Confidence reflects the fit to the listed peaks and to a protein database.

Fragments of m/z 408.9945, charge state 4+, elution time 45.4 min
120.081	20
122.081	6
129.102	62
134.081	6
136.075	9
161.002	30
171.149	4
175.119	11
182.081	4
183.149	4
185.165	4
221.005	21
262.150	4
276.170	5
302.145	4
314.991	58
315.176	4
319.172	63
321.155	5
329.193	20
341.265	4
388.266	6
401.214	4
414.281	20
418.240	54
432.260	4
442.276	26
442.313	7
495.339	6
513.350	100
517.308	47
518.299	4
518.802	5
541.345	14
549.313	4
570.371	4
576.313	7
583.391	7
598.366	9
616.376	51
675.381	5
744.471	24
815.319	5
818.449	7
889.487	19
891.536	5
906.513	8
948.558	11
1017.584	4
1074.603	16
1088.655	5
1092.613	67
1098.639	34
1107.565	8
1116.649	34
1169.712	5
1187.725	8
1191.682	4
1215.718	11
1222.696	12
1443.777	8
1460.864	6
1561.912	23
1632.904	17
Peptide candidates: {"ATRLVGSGFKVVVGSR": "99%"}
Theoretical neutral mass: 1631.9471 Da | Explained intensity: 69% | Bond coverage: 15 of 15 | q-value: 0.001 | From protein: Metalloreductase STEAP3 (STEAP3, Q658P3) | Precursor neutral mass: 1631.949 Da
Fragment ions: imm(F) = 120.08, y1 = 175.12, y2 = 262.15, internal-FK = 276.17, y3-NH3 = 302.15, y3 = 319.17, b3 = 329.19, y4-NH3 = 401.21, a4 = 414.28, y4 = 418.24, internal-GFKV = 432.26, b4 = 442.28, a5 = 513.35, y5 = 517.31, y10^2 = 518.30, y10^2 13C = 518.80, b5 = 541.35, a6 = 570.37, b6 = 598.37, y6 = 616.38, y7 = 744.47, b9 = 889.49, y8 = 891.54, y9 = 948.56, b10 = 1017.58, y11-H2O = 1074.60, a11 = 1088.66, y11 = 1092.61, b11-H2O = 1098.64, b11 = 1116.65, a12 = 1187.73, y12 = 1191.68, b12 = 1215.72, y14 = 1460.86, y15 = 1561.91

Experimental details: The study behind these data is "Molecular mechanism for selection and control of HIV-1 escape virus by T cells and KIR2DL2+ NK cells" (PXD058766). The study's record names Homo sapiens and Human immunodeficiency virus 1. The sample: strain: CD4.221-C*12:02; material: B lymphoblastoid cells; treatment: HIV-1 NL4-3 infection; genotype: virus wild type; time: 3 days post infection; extract: HLA class I peptides (W6/32 immunoprecipitation); fraction: odd fraction pool. The spectra come from peptides that were not subjected to protease digestion. Instrument | Q Exactive HF.